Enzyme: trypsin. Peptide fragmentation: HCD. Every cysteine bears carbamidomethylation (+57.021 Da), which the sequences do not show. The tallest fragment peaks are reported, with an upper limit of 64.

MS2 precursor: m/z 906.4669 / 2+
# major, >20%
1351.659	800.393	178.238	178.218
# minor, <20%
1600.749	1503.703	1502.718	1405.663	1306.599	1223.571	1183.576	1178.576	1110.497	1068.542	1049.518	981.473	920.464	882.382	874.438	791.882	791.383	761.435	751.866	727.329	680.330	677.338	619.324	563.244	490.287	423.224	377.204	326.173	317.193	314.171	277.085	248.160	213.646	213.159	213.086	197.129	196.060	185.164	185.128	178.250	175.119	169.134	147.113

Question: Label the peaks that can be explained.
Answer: 147.113 [y1]; 248.160 [y2]; 377.204 [y3]; 490.287 [y4]; 619.324 [y5]; 920.464 [y8]; 1306.599 [y11]; 1405.663 [y12]; 1502.718 [y13]; 751.866 [y13 2+]; 800.393 [y14 2+]; 213.159 [b2]; 791.383 [y14-H2O 2+]; 791.882 [y14-NH3 2+]; 185.164 [a2]; 326.173 [internal PVE]; 423.224 [internal PPVE]; 680.330 [internal PPVEQE]

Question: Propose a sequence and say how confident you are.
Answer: VLPPVEQESDVELETK
Conf.: 99%
Alternatives: none close
Further peaks fit a co-eluting peptide: LAEM(ox)PADSGYPAYLAAR [z=2] - 175.119 [y1]; 185.128 [b2]; 314.171 [b3]; 317.193 [y3]; 761.435 [y7]; 1068.542 [y10]; 1183.576 [y11]; 1351.659 [y13]